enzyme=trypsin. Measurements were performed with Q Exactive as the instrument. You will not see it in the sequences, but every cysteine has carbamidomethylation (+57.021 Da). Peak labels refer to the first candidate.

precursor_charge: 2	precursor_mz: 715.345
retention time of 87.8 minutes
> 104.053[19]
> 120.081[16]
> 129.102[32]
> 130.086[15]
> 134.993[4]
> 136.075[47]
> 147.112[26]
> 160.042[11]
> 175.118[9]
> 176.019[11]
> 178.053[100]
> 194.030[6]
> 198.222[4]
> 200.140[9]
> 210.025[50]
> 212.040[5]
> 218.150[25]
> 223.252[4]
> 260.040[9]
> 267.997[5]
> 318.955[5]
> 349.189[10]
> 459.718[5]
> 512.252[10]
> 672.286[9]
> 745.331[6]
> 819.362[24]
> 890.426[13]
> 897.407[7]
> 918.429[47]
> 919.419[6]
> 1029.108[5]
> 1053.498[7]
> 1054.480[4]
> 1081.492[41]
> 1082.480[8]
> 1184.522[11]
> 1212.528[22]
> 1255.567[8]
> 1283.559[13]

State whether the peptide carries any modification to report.
Yes, specifically acetylation on the N-terminus.

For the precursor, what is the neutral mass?
Take the m/z, subtract 1.00728, multiply what remains by 2, and you get 1428.675 Da.

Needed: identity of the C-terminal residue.
It is lysine (K).

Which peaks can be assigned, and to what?
147.112	y1
218.150	y2
349.189	y3
512.252	y4
672.286	b6
819.362	b7
918.429	b8
459.718	b8^2
1081.492	b9
1212.528	b10
1283.559	b11
129.102	y1-18
130.086	y1-17
200.140	y2-18
1053.498	a9
1255.567	a11
104.053	immonium M
120.081	immonium F
136.075	immonium Y

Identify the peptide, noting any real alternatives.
{"(ac)-ASGREEFVYMAK": 0.99}

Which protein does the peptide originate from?
14-3-3-like protein GF14 omega (GRF2, Q01525), residues 2 to 13 (other genes whose proteins hold it: 2).

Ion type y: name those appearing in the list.
y1, y2, y3 and y4.

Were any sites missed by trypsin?
1 (after R4).

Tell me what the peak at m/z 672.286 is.
The peak at m/z 672.286 is assigned to b6, which represents the first 6 residues (ASGREE), charge 1+.